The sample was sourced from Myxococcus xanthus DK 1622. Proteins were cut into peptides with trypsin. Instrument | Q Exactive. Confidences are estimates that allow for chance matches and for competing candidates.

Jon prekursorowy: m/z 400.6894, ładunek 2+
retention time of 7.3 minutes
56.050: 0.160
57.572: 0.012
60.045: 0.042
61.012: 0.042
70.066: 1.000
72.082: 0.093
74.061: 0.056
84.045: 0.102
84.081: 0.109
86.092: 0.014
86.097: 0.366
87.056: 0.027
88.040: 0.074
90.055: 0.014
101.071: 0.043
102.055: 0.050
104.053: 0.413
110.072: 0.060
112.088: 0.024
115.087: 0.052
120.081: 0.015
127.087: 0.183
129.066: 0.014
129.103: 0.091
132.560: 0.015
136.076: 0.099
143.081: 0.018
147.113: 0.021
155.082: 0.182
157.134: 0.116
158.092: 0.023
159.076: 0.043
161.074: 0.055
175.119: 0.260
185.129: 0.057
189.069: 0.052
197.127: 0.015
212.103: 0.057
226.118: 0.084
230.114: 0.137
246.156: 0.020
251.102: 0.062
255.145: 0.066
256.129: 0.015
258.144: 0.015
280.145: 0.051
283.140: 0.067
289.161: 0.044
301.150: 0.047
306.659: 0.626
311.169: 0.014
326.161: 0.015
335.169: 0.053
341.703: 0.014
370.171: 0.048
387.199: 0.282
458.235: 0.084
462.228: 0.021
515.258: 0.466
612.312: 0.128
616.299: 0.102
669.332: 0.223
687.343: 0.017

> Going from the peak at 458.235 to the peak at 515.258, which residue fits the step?
Spacing 57.023 -> glycine (G), residue mass 57.021.

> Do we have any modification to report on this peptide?
No modifications to list.

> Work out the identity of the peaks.
- y1, 175.119
- y3, 387.199
- y4, 458.235
- y5, 515.258
- y6, 612.312
- y6 2+, 306.659
- y7, 669.332
- y7 2+, 335.169
- b2, 189.069
- y1-NH3, 158.092
- y3-NH3, 370.171
- y7-H2O 2+, 326.161
- a2, 161.074
- internal GA-CO, 101.071
- internal GP-CO, 127.087
- internal GA, 129.066
- internal GP, 155.082
- internal GPG, 212.103
- internal PGA, 226.118
- internal GPGA, 283.140
- immonium P, 70.066
- immonium D, 88.040
- immonium M, 104.053
- immonium R-NH3, 112.088

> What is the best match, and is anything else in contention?
1. MGPGAPDR, 99%

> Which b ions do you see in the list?
b2.

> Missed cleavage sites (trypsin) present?
There are none.

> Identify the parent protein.
Lipoprotein (MXAN_4344, Q1D4A6), residues 40 to 47.

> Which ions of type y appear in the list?
y1, y3, y4, y5, y6 and y7.